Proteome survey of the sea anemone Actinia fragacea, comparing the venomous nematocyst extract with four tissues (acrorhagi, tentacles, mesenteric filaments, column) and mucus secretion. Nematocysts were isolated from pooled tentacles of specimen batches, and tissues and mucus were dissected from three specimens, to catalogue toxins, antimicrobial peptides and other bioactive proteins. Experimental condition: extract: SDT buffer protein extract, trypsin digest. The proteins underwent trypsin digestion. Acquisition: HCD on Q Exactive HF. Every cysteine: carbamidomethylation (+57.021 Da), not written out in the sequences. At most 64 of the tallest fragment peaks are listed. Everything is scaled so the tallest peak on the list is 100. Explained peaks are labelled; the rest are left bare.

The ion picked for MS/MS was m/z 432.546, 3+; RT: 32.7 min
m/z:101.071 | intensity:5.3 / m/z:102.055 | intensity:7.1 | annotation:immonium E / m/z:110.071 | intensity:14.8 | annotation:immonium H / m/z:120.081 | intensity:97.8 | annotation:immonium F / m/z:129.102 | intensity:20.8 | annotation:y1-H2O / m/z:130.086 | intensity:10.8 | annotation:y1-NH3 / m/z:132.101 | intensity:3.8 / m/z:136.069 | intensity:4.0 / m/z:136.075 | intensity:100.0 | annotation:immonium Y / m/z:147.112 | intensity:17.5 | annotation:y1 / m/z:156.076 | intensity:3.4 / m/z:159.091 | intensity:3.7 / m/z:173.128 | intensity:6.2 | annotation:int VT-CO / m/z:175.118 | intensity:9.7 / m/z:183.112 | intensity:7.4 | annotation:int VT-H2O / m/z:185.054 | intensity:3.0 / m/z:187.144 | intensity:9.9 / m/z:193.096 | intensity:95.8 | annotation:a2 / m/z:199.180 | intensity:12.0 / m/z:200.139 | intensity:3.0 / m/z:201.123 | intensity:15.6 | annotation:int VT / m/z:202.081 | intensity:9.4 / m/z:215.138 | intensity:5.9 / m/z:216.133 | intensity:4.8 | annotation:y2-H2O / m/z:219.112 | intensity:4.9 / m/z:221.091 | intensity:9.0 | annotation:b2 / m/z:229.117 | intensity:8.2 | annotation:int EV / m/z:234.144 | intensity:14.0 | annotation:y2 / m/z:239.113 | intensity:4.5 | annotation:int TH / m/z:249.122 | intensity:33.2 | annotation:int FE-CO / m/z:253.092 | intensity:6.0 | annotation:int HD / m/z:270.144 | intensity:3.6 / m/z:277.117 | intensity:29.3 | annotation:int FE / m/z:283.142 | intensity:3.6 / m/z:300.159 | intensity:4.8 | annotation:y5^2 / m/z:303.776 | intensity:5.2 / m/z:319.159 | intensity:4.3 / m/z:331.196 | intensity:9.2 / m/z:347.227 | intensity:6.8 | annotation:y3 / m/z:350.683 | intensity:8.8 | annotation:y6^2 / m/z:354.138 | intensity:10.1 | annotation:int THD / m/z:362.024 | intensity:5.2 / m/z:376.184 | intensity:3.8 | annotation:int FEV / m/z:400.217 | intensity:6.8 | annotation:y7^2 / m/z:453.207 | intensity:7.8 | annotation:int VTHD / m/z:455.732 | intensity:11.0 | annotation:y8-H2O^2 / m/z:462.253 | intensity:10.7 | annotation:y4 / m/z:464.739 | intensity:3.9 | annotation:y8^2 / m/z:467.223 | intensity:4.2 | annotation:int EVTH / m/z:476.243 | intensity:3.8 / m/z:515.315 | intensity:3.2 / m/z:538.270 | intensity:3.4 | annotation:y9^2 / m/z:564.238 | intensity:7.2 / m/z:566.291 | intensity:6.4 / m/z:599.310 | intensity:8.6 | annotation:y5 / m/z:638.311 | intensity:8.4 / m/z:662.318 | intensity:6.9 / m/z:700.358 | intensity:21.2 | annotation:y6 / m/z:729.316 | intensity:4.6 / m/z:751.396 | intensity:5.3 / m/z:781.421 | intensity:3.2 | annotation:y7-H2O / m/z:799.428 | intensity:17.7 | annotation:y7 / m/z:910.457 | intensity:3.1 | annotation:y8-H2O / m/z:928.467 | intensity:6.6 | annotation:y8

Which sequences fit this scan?
GYFEVTHDISK, 99%